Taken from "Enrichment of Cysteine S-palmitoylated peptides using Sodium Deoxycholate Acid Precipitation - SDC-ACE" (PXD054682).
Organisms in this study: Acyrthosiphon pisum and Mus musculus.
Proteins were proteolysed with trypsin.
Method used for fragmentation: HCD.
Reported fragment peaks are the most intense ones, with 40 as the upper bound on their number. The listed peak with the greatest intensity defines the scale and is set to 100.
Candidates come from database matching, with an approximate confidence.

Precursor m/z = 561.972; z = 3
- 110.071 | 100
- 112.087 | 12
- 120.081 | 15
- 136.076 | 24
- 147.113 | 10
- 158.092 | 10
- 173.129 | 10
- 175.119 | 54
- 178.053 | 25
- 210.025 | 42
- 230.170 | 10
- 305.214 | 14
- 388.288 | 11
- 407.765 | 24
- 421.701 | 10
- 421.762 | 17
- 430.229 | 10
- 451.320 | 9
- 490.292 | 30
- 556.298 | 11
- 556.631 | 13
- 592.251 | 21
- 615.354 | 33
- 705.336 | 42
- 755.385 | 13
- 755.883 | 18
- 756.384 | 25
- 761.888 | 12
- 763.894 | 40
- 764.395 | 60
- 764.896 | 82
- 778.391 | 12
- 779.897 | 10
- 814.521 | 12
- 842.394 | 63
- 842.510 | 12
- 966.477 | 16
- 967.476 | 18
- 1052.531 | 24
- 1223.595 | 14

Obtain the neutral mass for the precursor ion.
Multiplying (m/z − 1.00728) by 3 gives a neutral mass of 1682.894 Da.

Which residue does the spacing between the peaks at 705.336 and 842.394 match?
The spacing of 137.058 matches histidine (H), whose residue mass is 137.059.

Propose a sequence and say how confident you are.
(+304.21)-RGNPLHLC(+57.02)QER (prob. 0.99)

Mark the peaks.
110.07 -> immonium H; 112.09 -> immonium R-17; 158.09 -> y1-17; 175.12 -> y1; 305.21 -> intact tag; 421.70 -> y6^2; 421.76 -> b5^2; 490.29 -> b6^2; 556.30 -> p-17^3; 556.63 -> p-17^3 M+1; 592.25 -> y4; 615.35 -> b3-17; 705.34 -> y5; 814.52 -> a5; 842.39 -> y6; 842.51 -> b5; 1052.53 -> y8; 1223.60 -> y10